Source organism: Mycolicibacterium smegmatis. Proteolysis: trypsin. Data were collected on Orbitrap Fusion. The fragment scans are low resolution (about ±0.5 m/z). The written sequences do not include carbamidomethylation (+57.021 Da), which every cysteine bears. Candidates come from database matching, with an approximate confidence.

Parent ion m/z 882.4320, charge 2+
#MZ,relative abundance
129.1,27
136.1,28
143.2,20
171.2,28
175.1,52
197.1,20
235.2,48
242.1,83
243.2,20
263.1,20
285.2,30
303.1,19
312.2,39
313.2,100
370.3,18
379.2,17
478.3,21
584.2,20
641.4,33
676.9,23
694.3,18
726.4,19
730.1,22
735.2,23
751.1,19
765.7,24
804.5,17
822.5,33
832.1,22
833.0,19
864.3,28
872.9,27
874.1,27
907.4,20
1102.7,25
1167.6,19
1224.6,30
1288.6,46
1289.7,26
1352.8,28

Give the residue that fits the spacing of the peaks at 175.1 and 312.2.
Delta = 137.1; match: histidine (H) (residue mass 137.1).

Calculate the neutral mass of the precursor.
With 1.00728 as the proton mass, (m/z − 1.00728) × 2 = 1762.849 Da.

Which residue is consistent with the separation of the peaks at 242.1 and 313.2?
It works out to 71.1, which fits alanine (A) (residue mass 71.0).

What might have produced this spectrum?
VAAAVGEGSM[Oxidation]AVM[Oxidation]FVHR
Chance of being right: 99%

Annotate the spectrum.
[(143.2, "a2"), (171.2, "b2"), (175.1, "y1"), (242.1, "b3"), (285.2, "a4"), (312.2, "y2"), (313.2, "b4"), (676.9, "y12^2"), (726.4, "y13^2"), (804.5, "y6"), (1352.8, "y12")]

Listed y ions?
y1, y2, y6, y12 and y13.

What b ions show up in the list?
b2, b3 and b4.

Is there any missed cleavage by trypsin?
Zero missed sites.

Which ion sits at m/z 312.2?
The peak at m/z 312.2 is the ion y2, which here means the last 2 residues (HR), charge 1+.